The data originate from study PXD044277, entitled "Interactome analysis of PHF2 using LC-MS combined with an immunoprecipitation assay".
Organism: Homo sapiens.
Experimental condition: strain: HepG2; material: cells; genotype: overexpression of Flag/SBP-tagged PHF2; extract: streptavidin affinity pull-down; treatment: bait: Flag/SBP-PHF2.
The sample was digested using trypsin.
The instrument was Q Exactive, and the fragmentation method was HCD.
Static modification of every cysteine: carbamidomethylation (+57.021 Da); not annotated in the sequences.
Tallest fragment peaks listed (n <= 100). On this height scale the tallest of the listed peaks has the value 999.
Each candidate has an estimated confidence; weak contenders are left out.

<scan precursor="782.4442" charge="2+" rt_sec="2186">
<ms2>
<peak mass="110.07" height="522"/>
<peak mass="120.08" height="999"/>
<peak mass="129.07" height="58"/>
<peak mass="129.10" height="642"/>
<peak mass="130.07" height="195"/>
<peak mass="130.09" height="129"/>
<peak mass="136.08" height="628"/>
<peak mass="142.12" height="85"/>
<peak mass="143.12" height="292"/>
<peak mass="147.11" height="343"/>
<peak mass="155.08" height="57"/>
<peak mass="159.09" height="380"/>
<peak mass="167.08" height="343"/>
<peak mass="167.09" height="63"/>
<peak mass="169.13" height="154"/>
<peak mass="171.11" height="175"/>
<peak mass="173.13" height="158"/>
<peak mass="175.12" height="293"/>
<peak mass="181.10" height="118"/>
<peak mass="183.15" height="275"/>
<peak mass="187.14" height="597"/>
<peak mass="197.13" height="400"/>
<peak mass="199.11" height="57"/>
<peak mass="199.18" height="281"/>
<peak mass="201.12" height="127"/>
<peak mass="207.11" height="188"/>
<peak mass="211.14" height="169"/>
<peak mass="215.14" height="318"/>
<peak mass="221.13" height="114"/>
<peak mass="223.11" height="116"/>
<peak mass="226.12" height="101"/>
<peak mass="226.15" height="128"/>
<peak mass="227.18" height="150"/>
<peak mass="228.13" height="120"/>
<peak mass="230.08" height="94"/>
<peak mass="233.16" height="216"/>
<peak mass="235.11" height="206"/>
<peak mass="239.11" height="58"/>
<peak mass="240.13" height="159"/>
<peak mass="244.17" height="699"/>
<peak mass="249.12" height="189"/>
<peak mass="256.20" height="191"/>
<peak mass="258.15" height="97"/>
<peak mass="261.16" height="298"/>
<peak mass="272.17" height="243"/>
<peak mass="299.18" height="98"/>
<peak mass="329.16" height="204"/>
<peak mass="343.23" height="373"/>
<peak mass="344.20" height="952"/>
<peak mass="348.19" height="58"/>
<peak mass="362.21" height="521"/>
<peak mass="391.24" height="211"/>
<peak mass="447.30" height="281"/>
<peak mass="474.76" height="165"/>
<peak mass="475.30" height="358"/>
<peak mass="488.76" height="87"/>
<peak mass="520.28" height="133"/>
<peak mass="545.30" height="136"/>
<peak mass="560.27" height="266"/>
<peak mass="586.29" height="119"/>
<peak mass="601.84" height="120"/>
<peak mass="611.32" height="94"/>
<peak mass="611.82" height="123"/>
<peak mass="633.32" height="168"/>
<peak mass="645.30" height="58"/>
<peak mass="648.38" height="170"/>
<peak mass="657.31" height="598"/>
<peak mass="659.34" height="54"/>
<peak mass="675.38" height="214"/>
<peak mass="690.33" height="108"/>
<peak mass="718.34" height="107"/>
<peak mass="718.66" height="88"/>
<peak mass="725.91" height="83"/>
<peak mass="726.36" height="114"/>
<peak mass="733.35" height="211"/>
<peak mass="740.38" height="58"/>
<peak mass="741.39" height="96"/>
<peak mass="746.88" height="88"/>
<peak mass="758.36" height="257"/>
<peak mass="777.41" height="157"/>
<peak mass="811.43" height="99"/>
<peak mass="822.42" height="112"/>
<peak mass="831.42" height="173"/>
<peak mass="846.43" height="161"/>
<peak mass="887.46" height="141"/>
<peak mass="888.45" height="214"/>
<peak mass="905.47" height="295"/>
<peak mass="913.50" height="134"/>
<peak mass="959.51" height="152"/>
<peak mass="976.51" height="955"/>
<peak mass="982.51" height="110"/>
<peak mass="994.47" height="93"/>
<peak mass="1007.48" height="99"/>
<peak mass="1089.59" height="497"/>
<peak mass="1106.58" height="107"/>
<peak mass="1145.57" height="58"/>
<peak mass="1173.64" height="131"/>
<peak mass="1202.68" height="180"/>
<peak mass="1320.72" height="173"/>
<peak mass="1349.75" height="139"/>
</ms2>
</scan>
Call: ITFLIAQEKEFPK
P(correct): 0.99
Other contenders: nothing close
Modifications: none; Calculated mass: 1562.8708 Da; Error: +1.9 ppm; Matched intensity: 54%; From protein: Acetyl-CoA carboxylase 2 (ACACB, O00763); Position in protein: 1461-1473; Precursor neutral mass: 1562.874 Da
Annotated peaks:
y1: 147.11
y2: 244.17
y3: 391.24
y4: 520.28
y5: 648.38
y6: 777.41
y7: 905.47
y8: 976.51
y8 2+: 488.76
y9: 1089.59
y9 2+: 545.30
y10: 1202.68
y10 2+: 601.84
y11: 1349.75
y11 2+: 675.38
y12 2+: 725.91
b2: 215.14
b3: 362.21
b4: 475.30
b10: 1173.64
b11: 1320.72
y1-H2O: 129.10
y1-NH3: 130.09
y2-H2O: 226.15
y7-H2O: 887.46
y7-NH3: 888.45
b2-H2O: 197.13
b3-H2O: 344.20
a2: 187.14
a4: 447.30
internal-LI-CO: 199.18
internal-TF-CO: 221.13
internal-LI: 227.18
internal-FL-CO: 233.16
internal-EK-H2O: 240.13
internal-TF: 249.12
internal-EK: 258.15
internal-FL: 261.16
Imm-F: 120.08